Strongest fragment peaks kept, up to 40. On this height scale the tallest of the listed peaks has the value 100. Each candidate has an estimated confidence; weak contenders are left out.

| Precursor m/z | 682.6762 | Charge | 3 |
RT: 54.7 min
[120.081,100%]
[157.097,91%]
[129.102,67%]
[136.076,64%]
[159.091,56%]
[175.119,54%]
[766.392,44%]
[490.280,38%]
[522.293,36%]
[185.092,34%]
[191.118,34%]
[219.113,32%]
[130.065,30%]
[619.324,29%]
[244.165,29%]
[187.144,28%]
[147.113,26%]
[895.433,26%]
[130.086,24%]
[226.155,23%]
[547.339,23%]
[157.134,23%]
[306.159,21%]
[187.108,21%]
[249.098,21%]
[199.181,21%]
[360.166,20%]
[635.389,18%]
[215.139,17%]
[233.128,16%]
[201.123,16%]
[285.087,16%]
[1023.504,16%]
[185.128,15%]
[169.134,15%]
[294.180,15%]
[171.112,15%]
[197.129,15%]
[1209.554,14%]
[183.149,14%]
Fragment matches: 175.119 -> y(1), 306.159 -> y(2), 490.280 -> y(4), 619.324 -> y(5), 766.392 -> y(6), 895.433 -> y(7), 1209.554 -> y(10), 185.092 -> b(2), 157.097 -> a(2), 1023.504 -> prec^2+, 157.134 -> int AL-CO, 171.112 -> int IG, 185.128 -> int AL, 226.155 -> int PK, 120.081 -> immonium F, 159.091 -> immonium W
Possible peptides:
  SPPKWQIGEQEFEALMR | very strong, 99%
PTMs: none
Calculated mass: 2045.0040 Da
Precursor error: +1.3 ppm
Intensity explained: 49%
Backbone bonds with an ion: 8 of 16
Protein's organism: Mus musculus
Order taken from the database: S1-P2, P3-I7, G8-Q10, A14-L15

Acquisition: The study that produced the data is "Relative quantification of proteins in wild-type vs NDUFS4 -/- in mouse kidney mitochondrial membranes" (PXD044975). The sample derives from Mus musculus. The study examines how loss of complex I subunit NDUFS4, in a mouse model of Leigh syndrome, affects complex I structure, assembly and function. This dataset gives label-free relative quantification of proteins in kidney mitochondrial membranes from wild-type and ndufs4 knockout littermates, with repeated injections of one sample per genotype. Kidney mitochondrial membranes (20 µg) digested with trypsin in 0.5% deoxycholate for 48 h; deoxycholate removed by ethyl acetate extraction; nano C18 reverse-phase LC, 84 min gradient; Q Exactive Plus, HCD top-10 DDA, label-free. Sample conditions: material: kidney mitochondrial membranes; genotype: wild type; health: healthy; time: age 4-5 weeks. Protease for the digest: trypsin. Fragmentation by HCD.